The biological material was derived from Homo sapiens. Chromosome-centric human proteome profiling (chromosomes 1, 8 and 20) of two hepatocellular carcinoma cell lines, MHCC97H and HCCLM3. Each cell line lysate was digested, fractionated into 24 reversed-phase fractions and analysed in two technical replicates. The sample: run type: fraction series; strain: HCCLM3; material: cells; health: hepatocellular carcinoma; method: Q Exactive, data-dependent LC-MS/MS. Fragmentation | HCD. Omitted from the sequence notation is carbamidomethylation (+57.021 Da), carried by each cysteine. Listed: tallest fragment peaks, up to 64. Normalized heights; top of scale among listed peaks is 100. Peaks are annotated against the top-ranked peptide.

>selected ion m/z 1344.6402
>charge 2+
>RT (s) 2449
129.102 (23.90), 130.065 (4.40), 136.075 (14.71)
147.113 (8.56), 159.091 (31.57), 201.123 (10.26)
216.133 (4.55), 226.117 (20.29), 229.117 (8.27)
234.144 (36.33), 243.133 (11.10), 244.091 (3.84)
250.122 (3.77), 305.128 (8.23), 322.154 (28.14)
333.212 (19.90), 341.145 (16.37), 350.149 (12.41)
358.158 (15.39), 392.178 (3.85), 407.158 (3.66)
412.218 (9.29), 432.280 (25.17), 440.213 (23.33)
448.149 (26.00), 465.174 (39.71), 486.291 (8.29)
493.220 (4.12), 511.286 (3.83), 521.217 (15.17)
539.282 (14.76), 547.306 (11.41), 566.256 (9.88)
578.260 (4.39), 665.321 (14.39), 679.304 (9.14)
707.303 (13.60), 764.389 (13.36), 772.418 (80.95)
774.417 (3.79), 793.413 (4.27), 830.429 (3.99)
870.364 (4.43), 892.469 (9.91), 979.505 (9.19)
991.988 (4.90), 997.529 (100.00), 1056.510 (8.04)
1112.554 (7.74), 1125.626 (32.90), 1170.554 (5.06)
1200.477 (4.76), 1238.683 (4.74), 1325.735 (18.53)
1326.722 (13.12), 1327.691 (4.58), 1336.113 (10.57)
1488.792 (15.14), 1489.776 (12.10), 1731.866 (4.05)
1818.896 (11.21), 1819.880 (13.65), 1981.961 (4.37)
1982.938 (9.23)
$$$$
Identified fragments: y1-H2O at 129.102, immonium Y at 136.075, y1 at 147.113, immonium W at 159.091, internal-SL at 201.123, y2-H2O at 216.133, internal-PQ at 226.117, internal-DL at 229.117, y2 at 234.144, internal-LE at 243.133, internal-NE at 244.091, a2 at 322.154, y3 at 333.212, internal-PQD at 341.145, b2 at 350.149, internal-DLE at 358.158, internal-YDL at 392.178, internal-NEY at 407.158, y4 at 432.280, internal-PQDV at 440.213, b3 at 465.174, internal-PQDVV at 539.282, y5 at 547.306, internal-PQPQD at 566.256, b4 at 578.260, internal-PQPQDV at 665.321, a5 at 679.304, b5 at 707.303, y7 at 772.418, b6 at 870.364, y9 at 997.529, y19^2+ at 1112.554, y10 at 1125.626, b9 at 1200.477, y12 at 1325.735, precursor-NH3^2+ at 1336.113, y13 at 1488.792, y15 at 1731.866, y17 at 1981.961
Sequences that fit:
1. WYDLEYSNEYSLKPQPQDVVSK 99%
Modified residues: none; Molecular formula: C123H178N28O40; Mass error: -3.6 ppm; Bond coverage: 16 of 21; Protein: CCAAT/enhancer-binding protein zeta (CEBPZ, Q03701); Position in protein: 183-204; Taxon: Homo sapiens; Neutral mass: 2687.266 Da